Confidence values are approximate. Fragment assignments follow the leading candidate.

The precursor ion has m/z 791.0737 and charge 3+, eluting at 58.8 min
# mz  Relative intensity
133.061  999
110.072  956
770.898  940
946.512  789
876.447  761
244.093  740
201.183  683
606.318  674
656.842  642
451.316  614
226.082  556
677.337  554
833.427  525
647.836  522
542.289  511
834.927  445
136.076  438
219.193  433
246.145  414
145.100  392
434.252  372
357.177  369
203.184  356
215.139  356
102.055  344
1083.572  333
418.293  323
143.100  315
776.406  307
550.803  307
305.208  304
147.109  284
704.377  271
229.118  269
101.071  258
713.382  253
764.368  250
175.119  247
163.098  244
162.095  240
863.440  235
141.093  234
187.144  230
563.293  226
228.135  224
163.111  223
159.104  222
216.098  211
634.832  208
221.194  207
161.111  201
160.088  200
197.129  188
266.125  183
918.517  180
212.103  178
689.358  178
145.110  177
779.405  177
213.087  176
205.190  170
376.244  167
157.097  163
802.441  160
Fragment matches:
  101.071 imm. Q
  102.055 imm. E
  110.072 imm. H
  133.061 y1
  157.097 int. VG
  187.144 int. TL-28
  197.129 int. TL-18
  215.139 int. TL
  216.098 int. EN-28
  226.082 int. EN-18
  228.135 y2-18
  229.118 y2-17
  244.093 int. EN
  246.145 y2
  266.125 int. HQ
  357.177 y3-18
  434.252 b1
  542.289 b7^2+
  563.293 b2
  606.318 b8^2+
  647.836 b9-18^2+
  656.842 b9^2+
  677.337 b3
  704.377 b10-18^2+
  713.382 b10^2+
  770.898 b11^2+
  776.406 b4
  833.427 b5
  834.927 b12^2+
  876.447 b13-18^2+
  918.517 a6
  946.512 b6
  1083.572 b7
Possible peptides: {"(itraq8)-EENVGLHQTLDQTLNELN": "99%"}
Modifications: an iTRAQ 8-plex tag on the N-terminus
Calculated mass: 2370.1970 Da
Bonds covered: 14 of 17
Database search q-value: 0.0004
Protein match: Tropomyosin alpha-4 chain (TPM4, P67936)
Position in protein: 229-246
Observed mass: 2370.199 Da
Residues the ladder does not order: T13-E16

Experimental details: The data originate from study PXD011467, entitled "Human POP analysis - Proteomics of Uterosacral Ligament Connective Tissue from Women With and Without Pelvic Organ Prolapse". Origin (species): Homo sapiens. The sample: material: uterosacral ligament connective tissue. Enzyme used for proteolysis: trypsin. Data acquired on Q Exactive.